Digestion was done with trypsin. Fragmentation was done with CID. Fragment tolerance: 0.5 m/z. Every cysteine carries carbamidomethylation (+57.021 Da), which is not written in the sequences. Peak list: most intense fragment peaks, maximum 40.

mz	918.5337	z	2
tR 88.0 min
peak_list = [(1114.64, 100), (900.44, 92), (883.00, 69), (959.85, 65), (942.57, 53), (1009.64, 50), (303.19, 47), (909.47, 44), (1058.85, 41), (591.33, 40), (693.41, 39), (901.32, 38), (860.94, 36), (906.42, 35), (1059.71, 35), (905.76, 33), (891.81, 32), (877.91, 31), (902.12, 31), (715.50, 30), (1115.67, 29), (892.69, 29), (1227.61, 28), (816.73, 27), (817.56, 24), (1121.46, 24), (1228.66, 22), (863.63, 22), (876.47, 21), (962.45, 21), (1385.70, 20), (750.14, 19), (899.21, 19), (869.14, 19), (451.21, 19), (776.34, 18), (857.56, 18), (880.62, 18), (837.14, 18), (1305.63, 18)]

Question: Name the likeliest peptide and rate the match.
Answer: [Gln->pyro-Glu]-QLLIGTIGDQVLALDKR
Reliability: almost certain, 99%

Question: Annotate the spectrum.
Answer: 303.19 y2, 451.21 b4, 591.33 b6-18, 693.41 y13^2+, 715.50 y6, 750.14 y14^2+, 876.47 b9-18, 909.47 p-18^2+, 942.57 y8, 1114.64 y10, 1115.67 y10 isotope, 1227.61 y11, 1228.66 y11 isotope, 1305.63 b13, 1385.70 y13

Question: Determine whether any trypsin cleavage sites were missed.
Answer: The peptide has 1, after K16.